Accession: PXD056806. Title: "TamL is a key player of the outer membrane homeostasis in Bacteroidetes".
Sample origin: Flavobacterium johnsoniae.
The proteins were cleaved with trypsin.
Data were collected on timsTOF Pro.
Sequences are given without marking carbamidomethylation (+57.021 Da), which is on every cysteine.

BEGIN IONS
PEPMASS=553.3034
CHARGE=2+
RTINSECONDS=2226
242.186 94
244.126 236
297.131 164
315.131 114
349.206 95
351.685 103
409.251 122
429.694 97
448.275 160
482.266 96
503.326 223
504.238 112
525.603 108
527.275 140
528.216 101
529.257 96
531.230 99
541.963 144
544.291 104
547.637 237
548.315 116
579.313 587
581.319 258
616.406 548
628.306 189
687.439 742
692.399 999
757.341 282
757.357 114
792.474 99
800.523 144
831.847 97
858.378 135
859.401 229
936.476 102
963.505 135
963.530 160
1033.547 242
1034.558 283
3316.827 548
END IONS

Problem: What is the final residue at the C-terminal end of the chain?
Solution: Lysine, symbol K.

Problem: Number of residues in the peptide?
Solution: 11 residues in total.

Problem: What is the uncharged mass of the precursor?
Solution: Mass (neutral) 1104.592 Da, computed as (m/z − 1.00728) × 2.

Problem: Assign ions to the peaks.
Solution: 349.21: y3+ +TTK, 448.28: y4+ +V, 579.31: y5+ +M, 692.40: y6+ +I, 963.53: y9+ +N[Deamidated]GV, 482.27: y9++, 1034.56: y10+ +A, 315.13: b4+, 527.28: b6+ +VI, 544.29: precursor-H2O++

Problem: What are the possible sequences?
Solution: AAN[Deamidated]GVIMVTTK
Certainty: confident

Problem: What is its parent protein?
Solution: SusC-like TonB-dependent receptor (Fjoh_3127, A5FF77), residues 217 to 227.

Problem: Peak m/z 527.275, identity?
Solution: m/z 527.275 is identified as b6+, representing the first 6 residues (AANGVI), charge 1+.

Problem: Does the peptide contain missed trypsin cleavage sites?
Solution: No missed cleavages.

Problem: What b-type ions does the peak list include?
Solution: b4 and b6.